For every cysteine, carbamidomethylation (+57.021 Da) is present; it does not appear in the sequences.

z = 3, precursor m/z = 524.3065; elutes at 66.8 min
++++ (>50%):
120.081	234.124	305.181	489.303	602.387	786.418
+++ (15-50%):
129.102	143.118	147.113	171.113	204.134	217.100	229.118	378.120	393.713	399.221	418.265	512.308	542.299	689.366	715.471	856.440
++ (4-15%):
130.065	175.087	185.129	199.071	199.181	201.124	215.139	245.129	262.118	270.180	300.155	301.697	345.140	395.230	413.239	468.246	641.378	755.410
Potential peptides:
1) VAVEISEQIIALTGK (very strong, 99%)
Calculated monoisotopic mass: 1569.8978 Da
Precursor error: -0.1 ppm
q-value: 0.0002
Measured neutral mass: 1569.898 Da
Residues whose order the peaks leave open: V1-A2, S6-Q8
Fragment ions: 147.113 [y1], 204.134 [y2], 305.181 [y3], 418.265 [y4], 489.303 [y5], 602.387 [y6], 301.697 [y6++], 715.471 [y7], 171.113 [b2], 270.180 [b3], 399.221 [b4], 512.308 [b5], 856.440 [b8], 129.102 [y1-H2O], 201.124 [y4-NH3++], 143.118 [a2], 185.129 [internal IA], 215.139 [internal LT], 229.118 [internal VE], 300.155 [internal AVE], 345.140 [internal SEQ], 413.239 [internal AVEI]

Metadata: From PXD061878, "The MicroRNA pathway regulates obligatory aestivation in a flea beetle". Material from Psylliodes chrysocephalus was analysed. Sample conditions: material: whole body, adult females (pool of 4). The proteins were cleaved with trypsin. Spectra were recorded on Q Exactive using HCD fragmentation.